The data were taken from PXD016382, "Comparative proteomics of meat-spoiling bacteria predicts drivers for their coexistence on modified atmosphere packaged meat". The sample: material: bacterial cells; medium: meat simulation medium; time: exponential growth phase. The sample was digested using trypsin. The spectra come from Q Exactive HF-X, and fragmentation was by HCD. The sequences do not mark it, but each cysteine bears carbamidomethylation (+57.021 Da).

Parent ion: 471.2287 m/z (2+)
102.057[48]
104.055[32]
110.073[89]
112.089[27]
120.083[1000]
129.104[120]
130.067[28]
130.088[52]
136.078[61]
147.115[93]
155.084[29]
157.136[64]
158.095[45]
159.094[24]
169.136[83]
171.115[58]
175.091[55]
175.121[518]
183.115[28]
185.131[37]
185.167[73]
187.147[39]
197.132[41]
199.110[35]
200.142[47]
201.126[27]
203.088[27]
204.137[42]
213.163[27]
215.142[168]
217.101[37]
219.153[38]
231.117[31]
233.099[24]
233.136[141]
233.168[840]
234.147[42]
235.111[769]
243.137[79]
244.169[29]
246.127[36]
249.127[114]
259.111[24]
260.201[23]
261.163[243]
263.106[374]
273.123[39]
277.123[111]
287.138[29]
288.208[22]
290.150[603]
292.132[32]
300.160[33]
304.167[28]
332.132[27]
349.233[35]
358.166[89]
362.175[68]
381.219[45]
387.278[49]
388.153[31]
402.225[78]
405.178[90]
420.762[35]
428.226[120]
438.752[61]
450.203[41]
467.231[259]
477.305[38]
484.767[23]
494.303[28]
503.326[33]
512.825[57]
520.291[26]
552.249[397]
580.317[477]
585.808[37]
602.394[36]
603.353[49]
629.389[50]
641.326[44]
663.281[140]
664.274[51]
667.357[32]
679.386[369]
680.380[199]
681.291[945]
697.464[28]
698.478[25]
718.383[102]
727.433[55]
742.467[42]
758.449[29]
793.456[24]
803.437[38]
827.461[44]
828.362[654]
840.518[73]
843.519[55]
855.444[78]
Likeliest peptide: IFEFDDR
Confidence: 0.99
Molecular formula: C43H60N10O14; Calculated mass: 940.4290 Da; Intensity explained: 58%; Bond coverage: 6 of 6; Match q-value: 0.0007; Organism: Brochothrix thermosphacta
Identified fragments: y1 = 175.121, y2 = 290.150, y3 = 405.178, y4 = 552.249, y5 = 681.291, y6 = 828.362, b2 = 261.163, y1-NH3 = 158.095, y2-NH3 = 273.123, y3-NH3 = 388.153, y5-H2O = 663.281, a2 = 233.168, internal-FD-CO = 235.111, internal-FE-CO = 249.127, internal-FE-H2O = 259.111, internal-FD = 263.106, internal-FE = 277.123, E immonium = 102.057, R-NH3 immonium = 112.089, F immonium = 120.083
Looks chimeric with: IEMALHDTDVLR, 3+, precursor 471.58. Ions: b2 = 243.137, y2 = 288.208, y3 = 387.278, y5 = 603.353, y6 = 718.383, y7 = 855.444